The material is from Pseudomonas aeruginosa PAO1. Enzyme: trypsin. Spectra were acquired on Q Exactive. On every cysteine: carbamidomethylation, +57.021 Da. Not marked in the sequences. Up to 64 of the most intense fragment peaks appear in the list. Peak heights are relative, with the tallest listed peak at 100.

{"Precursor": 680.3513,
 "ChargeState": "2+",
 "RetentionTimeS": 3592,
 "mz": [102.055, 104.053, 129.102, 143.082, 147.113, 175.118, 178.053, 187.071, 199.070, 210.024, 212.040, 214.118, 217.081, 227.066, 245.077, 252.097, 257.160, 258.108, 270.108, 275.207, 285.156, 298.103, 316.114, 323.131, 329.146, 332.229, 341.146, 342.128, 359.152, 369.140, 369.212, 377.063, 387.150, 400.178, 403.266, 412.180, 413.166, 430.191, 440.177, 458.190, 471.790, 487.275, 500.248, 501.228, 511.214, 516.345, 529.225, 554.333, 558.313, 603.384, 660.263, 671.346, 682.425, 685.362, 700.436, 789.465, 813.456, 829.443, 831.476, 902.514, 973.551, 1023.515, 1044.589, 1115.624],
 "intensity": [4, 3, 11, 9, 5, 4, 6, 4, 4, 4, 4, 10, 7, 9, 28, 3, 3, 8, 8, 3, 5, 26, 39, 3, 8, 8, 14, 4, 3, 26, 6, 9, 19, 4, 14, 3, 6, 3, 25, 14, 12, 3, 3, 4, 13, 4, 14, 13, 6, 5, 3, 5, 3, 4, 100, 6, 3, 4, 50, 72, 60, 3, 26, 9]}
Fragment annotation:
y1 +K	147.11
y2 +K	275.21
y3 +G	332.23
y4 +A	403.27
y5 +I	516.35
y6 +S	603.38
y7 +P	700.44
y8 +M	831.48
y9 +A	902.51
y10 +A	973.55
y10²⁺	487.28
y11 +A	1044.59
y12 +A	1115.62
y12²⁺	558.31
b2 +ED	245.08
b3 +A	316.11
b4 +A	387.15
b5 +A	458.19
b6 +A	529.23
b7 +M	660.26
y1-H2O	129.10
y7-H2O	682.43
b2-H2O	227.07
b3-H2O	298.10
b4-H2O	369.14
b5-H2O	440.18
b6-H2O	511.21
a1	102.06
a2	217.08
a5	430.19
a6	501.23
precursor-H2O²⁺	671.35
internal AA	143.08
internal DA	187.07
internal AAA	214.12
internal AGK	257.16
internal DAA	258.11
internal AAAA	285.16
internal DAAA	329.15
internal PSIA	369.21
internal PSIAGK	554.33
M immonium	104.05
Best match: EDAAAAMPSIAGKK, 99%
Modifications: none
Theoretical neutral mass: 1358.6864 Da
Precursor mass error: +1.2 ppm
Explained intensity: 86%
Backbone bonds with an ion: 12 of 13
Source protein: chitinase (chiC, Q9I1H5)
Organism: Pseudomonas aeruginosa
Observed mass: 1358.688 Da
Order not shown by the fragments: E1-D2